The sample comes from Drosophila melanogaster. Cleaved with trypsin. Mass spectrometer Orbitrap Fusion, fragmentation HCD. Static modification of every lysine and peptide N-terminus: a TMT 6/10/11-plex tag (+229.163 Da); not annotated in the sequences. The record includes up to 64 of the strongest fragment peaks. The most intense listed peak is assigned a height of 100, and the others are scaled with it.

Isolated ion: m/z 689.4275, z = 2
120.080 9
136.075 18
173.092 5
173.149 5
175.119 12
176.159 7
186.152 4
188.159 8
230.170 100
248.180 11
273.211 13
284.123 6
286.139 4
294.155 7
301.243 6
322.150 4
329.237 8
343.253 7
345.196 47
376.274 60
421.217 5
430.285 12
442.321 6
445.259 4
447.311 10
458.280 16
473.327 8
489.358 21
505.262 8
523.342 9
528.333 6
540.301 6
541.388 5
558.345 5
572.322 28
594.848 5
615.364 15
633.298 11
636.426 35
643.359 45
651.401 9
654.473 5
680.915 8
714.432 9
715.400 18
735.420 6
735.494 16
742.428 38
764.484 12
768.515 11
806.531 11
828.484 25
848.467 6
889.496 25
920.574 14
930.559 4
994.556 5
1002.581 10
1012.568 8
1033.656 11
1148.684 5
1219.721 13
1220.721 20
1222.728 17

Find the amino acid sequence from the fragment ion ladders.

The neutral mass is 1376.840 Da for the 2+ precursor at m/z 689.4275.

y ladder as read from the C-terminus, with water plus a proton (19.018) as the base:
y1 376.274: +357.256 = K(+229.16)
y2 489.358: +113.084 = L/I
y3 636.426: +147.068 = F
y4 735.494: +99.068 = V
y5 806.531: +71.037 = A
y6 920.574: +114.043 = N
y7 1033.656: +113.082 = L/I
Last y -> MH+ (whole peptide): 344.19 = D with the terminal +229.16

b series | from N-terminus | start H+ (1.007):
b1 345.196: +344.189 = D with the terminal +229.16
b2 458.280: +113.084 = L/I
b3 572.322: +114.042 = N
b4 643.359: +71.037 = A
b5 742.428: +99.069 = V
b6 889.496: +147.068 = F
b7 1002.581: +113.085 = L/I
From: last b ion; to: whole peptide (MH+ - H2O); difference: 357.26 = K(+229.16)

The peptide comes out as DINAVFLK, calculated mass 1376.843 Da. These steps cannot tell L from I.

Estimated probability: 0.99
Peak annotations:
* 120.080 = imm. F
* 230.170 = intact tag
* 345.196 = b1
* 376.274 = y1
* 430.285 = a2
* 458.280 = b2
* 489.358 = y2
* 572.322 = b3
* 615.364 = a4
* 636.426 = y3
* 643.359 = b4
* 680.915 = prec-17^2+
* 714.432 = a5
* 735.494 = y4
* 742.428 = b5
* 806.531 = y5
* 889.496 = b6
* 920.574 = y6
* 1002.581 = b7
* 1033.656 = y7